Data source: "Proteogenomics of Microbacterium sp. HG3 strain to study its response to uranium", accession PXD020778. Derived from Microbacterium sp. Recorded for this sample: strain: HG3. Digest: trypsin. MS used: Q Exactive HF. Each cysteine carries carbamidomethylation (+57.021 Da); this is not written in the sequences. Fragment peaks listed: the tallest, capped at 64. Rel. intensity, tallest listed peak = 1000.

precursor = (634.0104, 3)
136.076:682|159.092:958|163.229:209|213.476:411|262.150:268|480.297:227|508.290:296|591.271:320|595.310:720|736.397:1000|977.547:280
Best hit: SGIHIIDLQQSLGYIDK
Certainty: fairly high
Modifications: none | Elemental formula: C85H138N22O27 | Mass error: -0.4 ppm | Matched intensity: 55% | Bonds covered: 4 of 16 | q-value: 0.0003 | Precursor neutral mass: 1899.009 Da
Fragment matches: 136.08: imm(Y), 508.29: b5, 595.31: y5, 736.40: b7, 977.55: b9